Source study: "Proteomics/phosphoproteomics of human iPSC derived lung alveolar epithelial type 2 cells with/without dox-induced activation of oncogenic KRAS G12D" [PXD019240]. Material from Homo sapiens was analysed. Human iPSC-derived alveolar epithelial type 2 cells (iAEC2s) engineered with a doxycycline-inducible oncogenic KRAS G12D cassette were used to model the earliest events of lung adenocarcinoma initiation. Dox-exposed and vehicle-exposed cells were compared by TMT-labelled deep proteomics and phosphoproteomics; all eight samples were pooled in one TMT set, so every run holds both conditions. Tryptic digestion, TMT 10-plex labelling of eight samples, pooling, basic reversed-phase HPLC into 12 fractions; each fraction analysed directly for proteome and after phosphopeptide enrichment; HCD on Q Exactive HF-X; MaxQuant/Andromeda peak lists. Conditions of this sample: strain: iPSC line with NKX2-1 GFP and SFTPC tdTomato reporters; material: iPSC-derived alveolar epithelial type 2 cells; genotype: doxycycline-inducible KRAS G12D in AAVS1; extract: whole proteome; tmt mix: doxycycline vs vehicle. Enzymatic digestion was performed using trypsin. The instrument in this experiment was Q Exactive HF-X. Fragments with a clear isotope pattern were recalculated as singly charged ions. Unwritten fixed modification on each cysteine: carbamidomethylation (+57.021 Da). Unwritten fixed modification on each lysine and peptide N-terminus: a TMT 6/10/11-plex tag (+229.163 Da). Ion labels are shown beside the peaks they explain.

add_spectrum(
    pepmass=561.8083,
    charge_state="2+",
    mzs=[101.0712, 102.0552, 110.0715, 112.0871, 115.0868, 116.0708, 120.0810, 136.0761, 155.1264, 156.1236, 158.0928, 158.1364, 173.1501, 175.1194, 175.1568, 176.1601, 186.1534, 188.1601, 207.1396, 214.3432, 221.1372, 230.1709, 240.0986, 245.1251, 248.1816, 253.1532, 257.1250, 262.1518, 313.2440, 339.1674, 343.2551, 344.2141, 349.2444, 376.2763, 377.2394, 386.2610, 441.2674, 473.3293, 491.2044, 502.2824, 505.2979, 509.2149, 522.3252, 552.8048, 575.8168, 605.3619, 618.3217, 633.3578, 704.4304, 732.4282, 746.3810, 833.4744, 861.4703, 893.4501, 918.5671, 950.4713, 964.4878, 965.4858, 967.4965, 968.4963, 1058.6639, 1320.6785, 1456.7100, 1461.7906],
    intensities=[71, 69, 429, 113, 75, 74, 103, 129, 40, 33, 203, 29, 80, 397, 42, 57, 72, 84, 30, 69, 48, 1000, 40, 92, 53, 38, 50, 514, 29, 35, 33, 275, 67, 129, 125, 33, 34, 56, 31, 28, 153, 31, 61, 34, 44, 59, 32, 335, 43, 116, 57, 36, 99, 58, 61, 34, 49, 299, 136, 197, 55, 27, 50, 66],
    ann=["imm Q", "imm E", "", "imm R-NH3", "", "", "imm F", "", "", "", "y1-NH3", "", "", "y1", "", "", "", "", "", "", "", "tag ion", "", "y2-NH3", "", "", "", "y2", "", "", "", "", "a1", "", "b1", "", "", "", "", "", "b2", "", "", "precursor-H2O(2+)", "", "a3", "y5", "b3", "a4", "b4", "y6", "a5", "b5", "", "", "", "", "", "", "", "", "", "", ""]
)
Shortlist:
1) FQQVESR (prob. 95%)
Mods: only the fixed ones | Chemical formula: C46[13C]4H80N13[15N]O15 | Calculated monoisotopic mass: 1121.6032 Da | Intensity explained: 53% | Bond coverage: 6 of 6 | Residues the ladder does not order: none